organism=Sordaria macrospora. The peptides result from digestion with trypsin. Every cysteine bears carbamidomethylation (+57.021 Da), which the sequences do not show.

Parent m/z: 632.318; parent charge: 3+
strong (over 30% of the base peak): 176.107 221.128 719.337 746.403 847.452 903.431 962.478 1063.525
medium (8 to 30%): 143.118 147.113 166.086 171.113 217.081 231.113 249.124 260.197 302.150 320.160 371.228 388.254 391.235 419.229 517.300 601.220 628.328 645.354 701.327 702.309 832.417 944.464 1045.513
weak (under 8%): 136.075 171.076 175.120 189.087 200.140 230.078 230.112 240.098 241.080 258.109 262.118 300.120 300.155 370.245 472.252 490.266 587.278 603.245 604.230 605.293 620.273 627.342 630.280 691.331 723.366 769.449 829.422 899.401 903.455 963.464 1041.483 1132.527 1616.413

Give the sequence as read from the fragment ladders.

The 3+ precursor ion, m/z 632.318, has neutral mass 1893.932 Da.

y fragments, read from the C-terminus, starting with one water and one proton (19.018):
y1 147.113: +128.095 = K
y2 260.197: +113.084 = L/I
y3 388.254: +128.057 = Q
y4 517.300: +129.046 = E
y5 645.354: +128.054 = Q
y6 746.403: +101.049 = T
y7 847.452: +101.049 = T
y8 962.478: +115.026 = D
y9 1063.525: +101.047 = T
From: last y ion; to: whole peptide (MH+); difference: 831.41 = an open gap

We read the b series from the N-terminus, starting from a proton (1.007):
b2 249.124: +248.117 = a gap consistent with F + T
b3 320.160: +71.036 = A
b4 419.229: +99.069 = V
b5 490.266: +71.037 = A
b6 605.293: +115.027 = D
b7 719.337: +114.044 = N
b8 832.417: +113.080 = L/I

Partial sequence: [248.117 Da]AVADNLTDTTQEQLK. L is written for L/I.

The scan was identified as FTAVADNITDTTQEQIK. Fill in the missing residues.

248.117 Da is FT, whose residues add up to 248.116.
The peptide's calculated mass is 1893.932 Da.

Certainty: 99%
Peaks accounted for:
y_9 1063.525
y_8 962.478
y_7 847.452
y_6 746.403
a_2 221.128
b_7 719.337
b_2-H2O 231.113
y_9-H2O 1045.513
y_5 645.354
b_2 249.124
y_1 147.113
y_4 517.300
b_3-H2O 302.150
y_5-NH3 628.328
b_7-NH3 702.309
internal AV 171.113
internal AV-CO 143.118
b_8 832.417
b_7-H2O 701.327
y_3 388.254
y_8-H2O 944.464
internal TD 217.081
y_2 260.197
b_4 419.229
b_3 320.160
a_4 391.235
y_3-NH3 371.228
b_11-NH3 1132.527
internal DN 230.078
b_6 605.293
y_5-H2O 627.342
y_3-H2O 370.245
internal QE 258.109
b_6-H2O 587.278
b_5 490.266
internal TD-CO 189.087
internal QE-H2O 240.098
internal TQ 230.112
b_5-H2O 472.252